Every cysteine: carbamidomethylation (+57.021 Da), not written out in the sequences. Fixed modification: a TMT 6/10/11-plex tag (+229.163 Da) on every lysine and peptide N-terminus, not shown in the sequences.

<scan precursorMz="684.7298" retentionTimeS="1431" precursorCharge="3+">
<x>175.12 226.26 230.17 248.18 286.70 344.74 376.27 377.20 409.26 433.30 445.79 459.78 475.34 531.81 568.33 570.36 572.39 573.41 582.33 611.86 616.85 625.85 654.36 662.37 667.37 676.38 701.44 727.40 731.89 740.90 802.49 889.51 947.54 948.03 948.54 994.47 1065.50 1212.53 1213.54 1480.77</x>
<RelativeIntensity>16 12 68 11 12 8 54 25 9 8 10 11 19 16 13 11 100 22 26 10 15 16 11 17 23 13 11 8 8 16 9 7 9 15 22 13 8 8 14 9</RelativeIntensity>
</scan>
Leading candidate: KETTSGTSTEPVK (prob. 99%)
Mods: only the fixed ones
Share of listed intensity explained: 62%
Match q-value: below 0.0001
Organism: Homo sapiens
Measured neutral mass: 2051.168 Da
Stretches of unproven order: K1-T3, S5-G6
Fragment assignments:
cleaved tag: 230.17
y3²⁺: 286.70
y1: 376.27
b3²⁺: 409.26
b4²⁺: 459.78
y2: 475.34
b6²⁺: 531.81
y3: 572.39
b7²⁺: 582.33
b8-H2O²⁺: 616.85
b8²⁺: 625.85
b9-H2O²⁺: 667.37
b9²⁺: 676.38
y4: 701.44
b10-H2O²⁺: 731.89
b10²⁺: 740.90
y5: 802.49
y6: 889.51
b10: 1480.77

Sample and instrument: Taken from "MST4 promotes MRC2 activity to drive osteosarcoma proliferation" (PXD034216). The sample comes from Homo sapiens. Experimental condition: strain: SaOS-2; material: osteosarcoma cells; tmt mix: MST4 overexpression and empty vector control, three replicates each. Peptides were generated by digestion with trypsin. The measurements used Orbitrap Fusion as the mass spectrometer and HCD for fragmentation.